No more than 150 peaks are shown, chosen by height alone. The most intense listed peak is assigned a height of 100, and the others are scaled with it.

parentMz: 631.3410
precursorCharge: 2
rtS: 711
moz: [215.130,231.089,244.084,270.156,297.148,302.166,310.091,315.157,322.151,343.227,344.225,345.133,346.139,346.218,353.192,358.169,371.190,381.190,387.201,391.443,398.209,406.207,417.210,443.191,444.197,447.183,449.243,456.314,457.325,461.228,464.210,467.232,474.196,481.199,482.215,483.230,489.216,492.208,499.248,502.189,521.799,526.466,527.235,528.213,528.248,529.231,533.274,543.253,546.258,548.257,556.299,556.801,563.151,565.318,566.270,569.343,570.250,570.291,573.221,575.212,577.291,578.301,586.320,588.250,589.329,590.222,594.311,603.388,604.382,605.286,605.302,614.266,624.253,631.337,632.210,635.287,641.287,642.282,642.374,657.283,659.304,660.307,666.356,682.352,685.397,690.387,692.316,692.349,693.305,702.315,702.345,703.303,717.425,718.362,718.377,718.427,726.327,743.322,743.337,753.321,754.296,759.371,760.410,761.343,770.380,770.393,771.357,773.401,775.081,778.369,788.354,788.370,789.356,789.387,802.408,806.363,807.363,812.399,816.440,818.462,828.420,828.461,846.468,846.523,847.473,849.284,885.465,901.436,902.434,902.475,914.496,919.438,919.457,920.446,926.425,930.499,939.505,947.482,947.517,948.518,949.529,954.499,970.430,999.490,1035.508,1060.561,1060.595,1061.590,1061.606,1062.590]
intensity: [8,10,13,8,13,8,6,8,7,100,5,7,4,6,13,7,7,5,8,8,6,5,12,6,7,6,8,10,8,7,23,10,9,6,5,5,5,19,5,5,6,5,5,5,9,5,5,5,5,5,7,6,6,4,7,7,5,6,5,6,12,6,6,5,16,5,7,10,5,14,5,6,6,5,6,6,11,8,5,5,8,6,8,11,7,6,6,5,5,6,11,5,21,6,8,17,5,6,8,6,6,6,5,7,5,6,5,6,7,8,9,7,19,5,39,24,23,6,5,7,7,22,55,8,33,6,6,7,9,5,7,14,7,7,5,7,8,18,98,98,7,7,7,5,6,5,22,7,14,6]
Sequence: [+57.0215]-GSITENFIPVK - 0.70
Ion assignments: 343.227 = y3 | 398.209 = b4-H2O | 456.314 = y4 | 492.208 = TENF internal | 521.799 = y9-H2O^2 | 527.235 = b5-H2O | 565.318 = y10-H2O^2 | 603.388 = y5 | 631.337 = prec^2 | 641.287 = b6-H2O | 642.282 = b6-NH3 | 659.304 = b6 | 660.307 = b6+i | 717.425 = y6 | 718.427 = y6+i | 778.369 = a7 | 788.354 = b7-H2O | 789.356 = b7-NH3 | 806.363 = b7 | 807.363 = b7+i | 828.461 = y7-H2O | 846.468 = y7 | 847.473 = y7+i | 901.436 = b8-H2O | 902.434 = b8-NH3 | 919.457 = b8 | 930.499 = y8-NH3 | 947.517 = y8 | 948.518 = y8+i | 949.529 = y8+2i | 999.490 = b9-NH3 | 1060.595 = y9 | 1061.590 = y9+i | 1061.606 = y9+i | 1062.590 = y9+2i

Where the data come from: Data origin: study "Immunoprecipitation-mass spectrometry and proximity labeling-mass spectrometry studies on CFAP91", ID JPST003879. The sample originates from Mus musculus. Protease for the digest: trypsin.